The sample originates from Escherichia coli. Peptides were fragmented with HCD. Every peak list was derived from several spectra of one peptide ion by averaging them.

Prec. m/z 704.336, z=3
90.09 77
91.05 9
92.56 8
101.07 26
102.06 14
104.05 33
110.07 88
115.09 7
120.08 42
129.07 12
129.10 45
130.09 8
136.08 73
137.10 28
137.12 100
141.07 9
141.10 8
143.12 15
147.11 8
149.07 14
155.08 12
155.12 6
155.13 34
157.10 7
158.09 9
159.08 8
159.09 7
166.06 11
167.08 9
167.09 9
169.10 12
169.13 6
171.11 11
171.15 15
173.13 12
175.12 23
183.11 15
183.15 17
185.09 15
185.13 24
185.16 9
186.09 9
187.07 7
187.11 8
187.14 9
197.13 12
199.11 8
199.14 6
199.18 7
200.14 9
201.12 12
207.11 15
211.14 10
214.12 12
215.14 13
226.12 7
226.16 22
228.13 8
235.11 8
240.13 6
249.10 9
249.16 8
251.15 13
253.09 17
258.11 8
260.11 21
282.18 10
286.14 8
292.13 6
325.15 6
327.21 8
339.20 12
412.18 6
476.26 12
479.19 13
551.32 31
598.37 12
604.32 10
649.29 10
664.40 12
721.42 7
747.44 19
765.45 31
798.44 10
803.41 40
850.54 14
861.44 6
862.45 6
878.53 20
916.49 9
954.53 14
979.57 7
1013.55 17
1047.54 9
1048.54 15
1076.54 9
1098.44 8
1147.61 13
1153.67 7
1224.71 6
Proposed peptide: PEHDVAYDGNPLAQQHGPR(+10.01) [high]
PTMs: a heavy SILAC label on R19 | Share of listed intensity explained: 25% | Bonds covered: 10 of 18 | Organism: Escherichia coli | Residues whose order the peaks leave open: P1-D4, V5-A6, Y7-N10, A13-Q14
Fragment annotation: 101.07 immonium Q, 102.06 immonium E, 110.07 immonium H, 136.08 immonium Y, 185.13 y1, 199.11 a2, 282.18 y2, 286.14 DVA internal, 325.15 b6^2, 339.20 y3, 476.26 y4, 479.19 b4, 604.32 y5, 649.29 b6, 803.41 y7, 916.49 y8, 1013.55 y9, 1098.44 b10